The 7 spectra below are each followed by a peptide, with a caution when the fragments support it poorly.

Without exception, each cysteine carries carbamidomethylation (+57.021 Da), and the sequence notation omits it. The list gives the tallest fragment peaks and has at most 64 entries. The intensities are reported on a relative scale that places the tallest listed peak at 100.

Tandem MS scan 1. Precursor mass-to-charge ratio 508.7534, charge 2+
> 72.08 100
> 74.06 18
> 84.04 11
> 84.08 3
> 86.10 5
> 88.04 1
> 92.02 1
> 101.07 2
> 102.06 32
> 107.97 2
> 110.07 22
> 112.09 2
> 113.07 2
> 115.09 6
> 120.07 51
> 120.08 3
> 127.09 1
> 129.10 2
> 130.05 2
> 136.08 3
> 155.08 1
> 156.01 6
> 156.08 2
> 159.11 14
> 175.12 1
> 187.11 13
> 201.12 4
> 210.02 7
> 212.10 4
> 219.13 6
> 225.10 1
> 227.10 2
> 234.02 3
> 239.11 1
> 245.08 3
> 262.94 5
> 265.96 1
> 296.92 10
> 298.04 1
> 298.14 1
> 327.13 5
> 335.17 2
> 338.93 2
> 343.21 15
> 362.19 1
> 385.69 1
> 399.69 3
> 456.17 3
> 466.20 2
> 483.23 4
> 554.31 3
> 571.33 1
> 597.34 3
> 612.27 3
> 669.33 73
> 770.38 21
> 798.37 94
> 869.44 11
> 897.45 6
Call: SVRPNDEVT
Match probability: 0.99
Modifications: none | Bonds covered: 6 of 8 | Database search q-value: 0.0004 | From protein: Prolactin-inducible protein (PIP, P12273) | Organism: Homo sapiens
Interpreted peaks: Imm-V (72.08), Imm-T (74.06), Imm-E-H2O (84.04), Imm-D (88.04), y1-H2O+ (102.06), Imm-R-NH3 (112.09), y1+ (120.07), a2+ (159.11), b2+ (187.11), y2-H2O+ (201.12), internal PN (212.10), y2+ (219.13), internal DE (245.08), internal PND (327.13), b6++ (335.17), b3+ (343.21), b7++ (399.69), internal PNDE (456.17), b5+ (554.31), b6+ (669.33), a7+ (770.38), b7+ (798.37), a8+ (869.44), b8+ (897.45)

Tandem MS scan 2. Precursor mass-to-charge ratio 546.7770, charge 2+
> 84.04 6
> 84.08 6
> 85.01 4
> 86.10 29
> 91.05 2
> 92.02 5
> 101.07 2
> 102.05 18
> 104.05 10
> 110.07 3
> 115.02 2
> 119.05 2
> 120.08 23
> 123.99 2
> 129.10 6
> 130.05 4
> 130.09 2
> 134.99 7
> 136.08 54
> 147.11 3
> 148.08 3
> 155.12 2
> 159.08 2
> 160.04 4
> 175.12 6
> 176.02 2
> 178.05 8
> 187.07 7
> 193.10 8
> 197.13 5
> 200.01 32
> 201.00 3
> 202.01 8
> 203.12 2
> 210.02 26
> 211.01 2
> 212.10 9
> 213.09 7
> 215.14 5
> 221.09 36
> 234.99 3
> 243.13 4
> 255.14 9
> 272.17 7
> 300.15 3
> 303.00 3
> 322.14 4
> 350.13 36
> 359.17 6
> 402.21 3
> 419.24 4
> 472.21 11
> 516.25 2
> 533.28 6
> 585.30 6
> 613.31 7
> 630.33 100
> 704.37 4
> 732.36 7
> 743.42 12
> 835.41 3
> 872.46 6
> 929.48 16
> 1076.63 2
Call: YGEIPNFPR
Match probability: 0.99
Modifications: none | Bonds covered: 8 of 8 | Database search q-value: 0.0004 | From protein: Purine nucleoside phosphorylase (PNP, P00491) | Organism: Homo sapiens
Interpreted peaks: Imm-E-H2O (84.04), Imm-L/I (86.10), Imm-E (102.05), Imm-F (120.08), Imm-Y (136.08), internal GE-CO (159.08), y1+ (175.12), internal GE (187.07), a2+ (193.10), internal PN (212.10), internal EI-CO (215.14), b2+ (221.09), internal EI (243.13), y2-NH3+ (255.14), y2+ (272.17), internal GEI (300.15), a3+ (322.14), b3+ (350.13), internal PNF (359.17), y3-NH3+ (402.21), y3+ (419.24), y4-NH3+ (516.25), y4+ (533.28), y5-NH3+ (613.31), y5+ (630.33), y6+ (743.42), y7+ (872.46), y8+ (929.48)

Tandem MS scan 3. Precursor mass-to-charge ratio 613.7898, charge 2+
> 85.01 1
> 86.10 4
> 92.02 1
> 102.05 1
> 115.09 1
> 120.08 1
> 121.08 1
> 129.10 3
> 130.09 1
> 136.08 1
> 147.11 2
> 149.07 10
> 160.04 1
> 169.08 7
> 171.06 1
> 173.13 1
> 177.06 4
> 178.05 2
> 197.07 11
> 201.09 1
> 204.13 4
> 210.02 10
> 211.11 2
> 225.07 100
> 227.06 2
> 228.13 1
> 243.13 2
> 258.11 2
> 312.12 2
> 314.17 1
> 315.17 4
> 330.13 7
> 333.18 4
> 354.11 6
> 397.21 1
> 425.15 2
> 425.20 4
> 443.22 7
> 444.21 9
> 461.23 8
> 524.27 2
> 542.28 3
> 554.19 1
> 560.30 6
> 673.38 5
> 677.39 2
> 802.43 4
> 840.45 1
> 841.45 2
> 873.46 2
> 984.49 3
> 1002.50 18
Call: no reliable match

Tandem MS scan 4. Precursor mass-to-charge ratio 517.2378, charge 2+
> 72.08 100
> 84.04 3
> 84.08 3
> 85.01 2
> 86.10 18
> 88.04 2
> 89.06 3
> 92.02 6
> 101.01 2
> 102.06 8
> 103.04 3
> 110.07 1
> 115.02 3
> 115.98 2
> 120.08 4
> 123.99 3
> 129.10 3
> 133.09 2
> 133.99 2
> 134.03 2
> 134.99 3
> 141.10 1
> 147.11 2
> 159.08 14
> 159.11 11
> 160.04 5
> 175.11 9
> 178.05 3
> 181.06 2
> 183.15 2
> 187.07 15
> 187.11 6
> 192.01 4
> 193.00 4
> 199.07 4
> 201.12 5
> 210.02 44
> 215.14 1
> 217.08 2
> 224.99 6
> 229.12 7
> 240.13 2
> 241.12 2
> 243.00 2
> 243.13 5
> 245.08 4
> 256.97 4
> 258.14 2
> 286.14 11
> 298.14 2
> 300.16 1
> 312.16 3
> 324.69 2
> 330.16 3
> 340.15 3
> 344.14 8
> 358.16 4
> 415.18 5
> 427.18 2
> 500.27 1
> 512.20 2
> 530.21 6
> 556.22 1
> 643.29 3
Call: DAVEDLESVG
Match probability: 0.98
Modifications: none | Bonds covered: 6 of 9 | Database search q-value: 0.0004 | From protein: Dermcidin (DCD, P81605) | Organism: Homo sapiens
Interpreted peaks: Imm-V (72.08), Imm-E-H2O (84.04), Imm-L/I (86.10), a1+ (88.04), Imm-E (102.06), a2+ (159.08), internal SV-CO (159.11), y2+ (175.11), b2+ (187.07), internal SV (187.11), internal ES-H2O (199.07), internal VE-CO (201.12), internal LE-CO (215.14), internal ES (217.08), internal VE (229.12), internal LE (243.13), internal ED (245.08), a3+ (258.14), b3+ (286.14), internal AVE (300.16), internal LES-H2O (312.16), internal LES (330.16), internal EDL-H2O (340.15), internal VED (344.14), internal EDL (358.16), b4+ (415.18), b5+ (530.21), b6+ (643.29)

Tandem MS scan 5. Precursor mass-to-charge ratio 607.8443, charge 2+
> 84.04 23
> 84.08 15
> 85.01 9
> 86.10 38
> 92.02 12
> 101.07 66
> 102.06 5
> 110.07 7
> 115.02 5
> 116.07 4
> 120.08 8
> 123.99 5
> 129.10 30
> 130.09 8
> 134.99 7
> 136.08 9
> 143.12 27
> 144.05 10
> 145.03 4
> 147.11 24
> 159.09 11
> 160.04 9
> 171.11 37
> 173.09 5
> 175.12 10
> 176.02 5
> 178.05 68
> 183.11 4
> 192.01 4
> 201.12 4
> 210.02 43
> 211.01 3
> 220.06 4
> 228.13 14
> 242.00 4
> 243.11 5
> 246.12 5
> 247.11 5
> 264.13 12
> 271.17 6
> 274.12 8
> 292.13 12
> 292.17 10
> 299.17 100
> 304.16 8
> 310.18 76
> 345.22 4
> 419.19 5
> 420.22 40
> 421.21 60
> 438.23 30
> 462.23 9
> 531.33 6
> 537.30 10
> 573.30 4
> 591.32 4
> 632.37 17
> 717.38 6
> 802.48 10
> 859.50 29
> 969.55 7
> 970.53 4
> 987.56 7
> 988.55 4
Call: INQGGLTSVAVR
Match probability: 0.90
Modifications: none | Bonds covered: 7 of 11 | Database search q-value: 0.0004 | From protein: Proteasome subunit alpha type-6 (PSMA6, P60900) | Organism: Homo sapiens
Interpreted peaks: Imm-Q-NH3 (84.04), Imm-L/I (86.10), Imm-Q (101.07), y1+ (175.12), b2+ (228.13), y3+ (345.22), y5+ (531.33), y6+ (632.37), y8+ (802.48), y9+ (859.50), y10-H2O+ (969.55), y10-NH3+ (970.53), y10+ (987.56)

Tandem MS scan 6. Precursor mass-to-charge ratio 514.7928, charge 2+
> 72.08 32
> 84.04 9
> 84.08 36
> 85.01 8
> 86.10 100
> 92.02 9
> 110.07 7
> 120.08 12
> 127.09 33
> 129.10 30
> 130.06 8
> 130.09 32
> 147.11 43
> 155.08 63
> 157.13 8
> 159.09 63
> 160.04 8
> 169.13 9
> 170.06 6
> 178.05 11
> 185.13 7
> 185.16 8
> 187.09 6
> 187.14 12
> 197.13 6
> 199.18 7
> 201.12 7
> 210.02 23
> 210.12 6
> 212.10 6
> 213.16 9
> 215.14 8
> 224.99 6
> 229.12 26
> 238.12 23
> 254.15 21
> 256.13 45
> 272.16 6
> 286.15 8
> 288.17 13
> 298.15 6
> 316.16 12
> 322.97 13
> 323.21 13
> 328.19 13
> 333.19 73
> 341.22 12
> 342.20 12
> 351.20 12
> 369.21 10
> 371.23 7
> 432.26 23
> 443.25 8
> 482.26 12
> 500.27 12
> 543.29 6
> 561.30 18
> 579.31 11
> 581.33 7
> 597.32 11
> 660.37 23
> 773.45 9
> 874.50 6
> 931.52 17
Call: PGTIVEVWK
Match probability: 0.99
Modifications: none | Bonds covered: 8 of 8 | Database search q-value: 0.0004 | From protein: Beta-hexosaminidase subunit beta (HEXB, P07686) | Organism: Homo sapiens
Interpreted peaks: Imm-V (72.08), Imm-E-H2O (84.04), Imm-K-NH3 (84.08), Imm-L/I (86.10), a2+ (127.09), y1-H2O+ (129.10), y1-NH3+ (130.09), y1+ (147.11), b2+ (155.08), Imm-W (159.09), internal IV-CO (185.16), internal TI-CO (187.14), internal TI-H2O (197.13), internal VE-CO (201.12), internal IV (213.16), internal TI (215.14), internal VE (229.12), b3-H2O+ (238.12), internal GTI-H2O (254.15), b3+ (256.13), internal GTI (272.16), internal VW (286.15), y2-NH3+ (316.16), internal VEV (328.19), y2+ (333.19), a4+ (341.22), internal IVE (342.20), b4-H2O+ (351.20), b4+ (369.21), internal GTIV (371.23), y3+ (432.26), internal TIVE (443.25), y4-H2O+ (543.29), y4+ (561.30), b6-H2O+ (579.31), b6+ (597.32), y5+ (660.37), y6+ (773.45), y7+ (874.50), y8+ (931.52)

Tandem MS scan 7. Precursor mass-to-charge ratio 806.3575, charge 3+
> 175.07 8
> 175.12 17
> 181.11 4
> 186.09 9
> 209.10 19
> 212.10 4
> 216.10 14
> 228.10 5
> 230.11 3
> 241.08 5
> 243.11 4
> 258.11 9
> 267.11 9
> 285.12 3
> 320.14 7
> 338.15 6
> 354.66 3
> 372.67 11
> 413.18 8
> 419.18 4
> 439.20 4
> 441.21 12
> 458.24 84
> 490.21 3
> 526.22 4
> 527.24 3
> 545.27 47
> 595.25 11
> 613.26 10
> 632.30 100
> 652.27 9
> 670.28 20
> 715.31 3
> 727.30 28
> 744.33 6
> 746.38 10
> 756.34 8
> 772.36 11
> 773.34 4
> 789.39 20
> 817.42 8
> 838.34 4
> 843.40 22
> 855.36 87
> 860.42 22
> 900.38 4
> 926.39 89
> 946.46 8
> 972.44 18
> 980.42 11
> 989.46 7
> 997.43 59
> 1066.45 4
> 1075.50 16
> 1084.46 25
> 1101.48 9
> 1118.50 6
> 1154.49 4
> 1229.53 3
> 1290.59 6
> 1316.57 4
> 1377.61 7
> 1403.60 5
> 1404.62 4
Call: HAETSSGGQAASSQEQ[Deamidated]AR[Deamidated]SSPGER
Match probability: 0.99
Modifications: deamidation on Q16 and citrullination on R18 | Bonds covered: 19 of 23 | From protein: Filaggrin (FLG, P20930) | Organism: Homo sapiens
Interpreted peaks: internal SS (175.07), y1+ (175.12), a2+ (181.11), internal GQ (186.09), b2+ (209.10), internal AAS-H2O (212.10), internal SQ (216.10), internal AAS (230.11), internal GGQ (243.11), internal QE (258.11), b3-H2O+ (320.14), b3+ (338.15), b9-H2O++ (419.18), b4+ (439.20), y4-NH3+ (441.21), y4+ (458.24), b11-H2O++ (490.21), b5+ (526.22), y5+ (545.27), b6-H2O+ (595.25), b6+ (613.26), y6+ (632.30), b7-H2O+ (652.27), b7+ (670.28), b8+ (727.30), y7-NH3+ (772.36), y15-NH3++ (773.34), y7+ (789.39), y8-NH3+ (843.40), b9+ (855.36), y8+ (860.42), b10+ (926.39), y9-NH3+ (972.44), b20++ (980.42), y9+ (989.46), b11+ (997.43), b12-H2O+ (1066.45), b12+ (1084.46), y10-NH3+ (1101.48), y10+ (1118.50), y11-NH3+ (1229.53), y12-NH3+ (1316.57), y13-NH3+ (1403.60)

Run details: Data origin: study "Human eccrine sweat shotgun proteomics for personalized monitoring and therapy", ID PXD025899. Sample from Homo sapiens. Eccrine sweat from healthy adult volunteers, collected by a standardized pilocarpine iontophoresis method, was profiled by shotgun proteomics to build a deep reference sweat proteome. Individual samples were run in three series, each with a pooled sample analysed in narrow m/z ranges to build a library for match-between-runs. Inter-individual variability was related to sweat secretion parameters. Proteins were cut into peptides with trypsin. Acquisition instrument: Q Exactive Plus. Processing: isotope clusters collapsed and converted to charge 1; other peaks left as measured.